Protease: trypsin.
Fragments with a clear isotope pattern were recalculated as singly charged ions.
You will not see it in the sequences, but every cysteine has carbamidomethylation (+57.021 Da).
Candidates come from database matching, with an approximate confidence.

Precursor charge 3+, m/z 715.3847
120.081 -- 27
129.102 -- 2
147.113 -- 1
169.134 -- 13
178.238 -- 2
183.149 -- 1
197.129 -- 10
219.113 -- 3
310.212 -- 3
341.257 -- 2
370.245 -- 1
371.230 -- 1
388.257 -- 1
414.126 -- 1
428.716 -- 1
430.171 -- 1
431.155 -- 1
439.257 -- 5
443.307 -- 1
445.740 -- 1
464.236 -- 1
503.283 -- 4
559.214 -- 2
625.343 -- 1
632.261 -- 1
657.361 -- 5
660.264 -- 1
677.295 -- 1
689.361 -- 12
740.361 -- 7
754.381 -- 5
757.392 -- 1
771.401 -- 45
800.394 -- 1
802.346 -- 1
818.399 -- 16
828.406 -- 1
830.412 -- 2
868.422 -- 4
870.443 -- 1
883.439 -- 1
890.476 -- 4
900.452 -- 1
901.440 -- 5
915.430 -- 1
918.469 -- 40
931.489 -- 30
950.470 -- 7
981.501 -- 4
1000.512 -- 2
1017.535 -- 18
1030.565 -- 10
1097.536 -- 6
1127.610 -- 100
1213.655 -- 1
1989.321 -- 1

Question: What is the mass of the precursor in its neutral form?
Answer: The neutral mass is 2143.132 Da, from (m/z − 1.00728) × 3.

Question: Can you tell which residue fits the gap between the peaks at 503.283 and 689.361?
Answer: Gap of 186.078 observed, consistent with residue mass 186.079 for tryptophan (W).

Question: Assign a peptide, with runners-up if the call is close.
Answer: KLVSDNNFVPVLEWDQLK
Estimated probability: 0.99

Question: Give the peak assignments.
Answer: 147.113 -> y1, 388.257 -> y3, 503.283 -> y4, 689.361 -> y5, 818.399 -> y6, 931.489 -> y7, 1030.565 -> y8, 1127.610 -> y9, 341.257 -> b3, 657.361 -> b6, 771.401 -> b7, 918.469 -> b8, 1017.535 -> b9, 1213.655 -> b11, 129.102 -> y1-H2O, 370.245 -> y3-H2O, 371.230 -> y3-NH3, 800.394 -> y6-H2O, 754.381 -> b7-NH3, 900.452 -> b8-H2O, 901.440 -> b8-NH3, 1000.512 -> b9-NH3, 870.443 -> b15-NH3²⁺, 890.476 -> a8, 169.134 -> VP-CO internal, 197.129 -> VP internal, 310.212 -> PVL internal, 430.171 -> WDQ internal, 431.155 -> EWD internal, 439.257 -> PVLE internal, 559.214 -> EWDQ internal, 740.361 -> PVLEWD internal, 120.081 -> immonium F

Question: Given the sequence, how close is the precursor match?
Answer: The calculated m/z is 715.3844, so the error is +0.4 ppm.

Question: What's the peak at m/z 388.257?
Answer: At m/z 388.257 the ion is y3, which denotes the last 3 residues (QLK), charge 1+.

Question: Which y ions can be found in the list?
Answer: y1, y3, y4, y5, y6, y7, y8 and y9.

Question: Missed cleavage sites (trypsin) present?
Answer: Missed sites: 1, after K1.